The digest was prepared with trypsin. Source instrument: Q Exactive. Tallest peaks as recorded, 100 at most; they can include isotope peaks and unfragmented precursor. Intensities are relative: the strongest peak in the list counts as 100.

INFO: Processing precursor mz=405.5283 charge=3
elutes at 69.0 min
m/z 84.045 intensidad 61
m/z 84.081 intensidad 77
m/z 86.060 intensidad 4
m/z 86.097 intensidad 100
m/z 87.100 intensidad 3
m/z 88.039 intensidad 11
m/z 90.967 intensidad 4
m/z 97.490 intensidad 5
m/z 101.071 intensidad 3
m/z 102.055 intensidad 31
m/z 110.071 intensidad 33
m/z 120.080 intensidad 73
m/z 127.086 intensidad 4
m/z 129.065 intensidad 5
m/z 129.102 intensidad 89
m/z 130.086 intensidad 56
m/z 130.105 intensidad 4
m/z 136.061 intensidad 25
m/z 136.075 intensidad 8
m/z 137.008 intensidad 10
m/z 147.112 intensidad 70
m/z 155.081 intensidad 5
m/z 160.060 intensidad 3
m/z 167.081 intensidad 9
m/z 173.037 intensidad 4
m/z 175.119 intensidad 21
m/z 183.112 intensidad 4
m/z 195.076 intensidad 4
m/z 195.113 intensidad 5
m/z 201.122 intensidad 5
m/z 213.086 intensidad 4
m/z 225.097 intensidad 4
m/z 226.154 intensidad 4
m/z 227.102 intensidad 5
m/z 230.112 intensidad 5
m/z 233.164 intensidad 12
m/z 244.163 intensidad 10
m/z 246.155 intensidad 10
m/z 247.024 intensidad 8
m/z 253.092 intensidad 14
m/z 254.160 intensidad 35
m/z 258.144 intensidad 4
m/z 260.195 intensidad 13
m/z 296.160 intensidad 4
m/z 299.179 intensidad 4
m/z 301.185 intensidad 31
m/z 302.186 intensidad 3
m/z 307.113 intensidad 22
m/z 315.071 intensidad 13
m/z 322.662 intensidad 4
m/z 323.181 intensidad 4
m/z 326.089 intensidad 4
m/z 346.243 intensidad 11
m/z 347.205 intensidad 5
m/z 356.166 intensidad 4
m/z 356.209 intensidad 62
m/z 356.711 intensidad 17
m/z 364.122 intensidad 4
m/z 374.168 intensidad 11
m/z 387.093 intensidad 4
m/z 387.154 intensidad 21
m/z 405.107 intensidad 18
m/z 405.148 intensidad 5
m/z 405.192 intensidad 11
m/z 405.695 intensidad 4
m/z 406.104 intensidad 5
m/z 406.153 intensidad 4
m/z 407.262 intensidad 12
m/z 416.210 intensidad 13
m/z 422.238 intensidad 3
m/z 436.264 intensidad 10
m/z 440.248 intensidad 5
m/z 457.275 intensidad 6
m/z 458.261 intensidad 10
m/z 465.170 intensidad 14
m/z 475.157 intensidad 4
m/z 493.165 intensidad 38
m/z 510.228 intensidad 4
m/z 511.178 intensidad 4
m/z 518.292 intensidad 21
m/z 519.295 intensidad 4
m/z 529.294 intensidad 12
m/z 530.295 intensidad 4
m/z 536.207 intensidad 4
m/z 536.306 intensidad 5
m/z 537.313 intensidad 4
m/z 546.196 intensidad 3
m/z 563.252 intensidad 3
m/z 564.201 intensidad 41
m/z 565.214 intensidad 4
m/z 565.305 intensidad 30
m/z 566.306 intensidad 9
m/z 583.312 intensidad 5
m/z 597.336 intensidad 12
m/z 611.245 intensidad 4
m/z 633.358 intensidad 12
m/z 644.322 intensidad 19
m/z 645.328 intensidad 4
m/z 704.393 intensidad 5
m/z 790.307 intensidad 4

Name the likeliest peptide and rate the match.
EEDHAPEFIK - high

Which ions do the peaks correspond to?
147.112 [y_1]; 260.195 [y_2]; 407.262 [y_3]; 536.306 [y_4]; 633.358 [y_5]; 704.393 [y_6]; 511.178 [b_4]; 129.102 [y_1-H2O]; 130.086 [y_1-NH3]; 518.292 [y_4-H2O]; 493.165 [b_4-H2O]; 564.201 [b_5-H2O]; 102.055 [a_1]; 374.168 [int PEF]; 84.045 [immonium E-H2O]; 84.081 [immonium K-NH3]; 86.097 [immonium L/I]; 88.039 [immonium D]; 110.071 [immonium H]; 120.080 [immonium F]; 87.100 [immonium L/I 13C]; 130.105 [y_1-H2O 13C]; 519.295 [y_4-H2O 13C]

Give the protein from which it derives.
Actin-associated protein FAM107A (Fam107a, M0R3K6, Rattus norvegicus), residues 104 to 113 (not unique: other genes encoding it, 2).

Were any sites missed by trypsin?
Zero.

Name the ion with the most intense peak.
m/z 86.097 represents immonium L/I, namely the immonium ion of leucine or isoleucine.

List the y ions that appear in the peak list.
y1, y2, y3, y4, y5 and y6.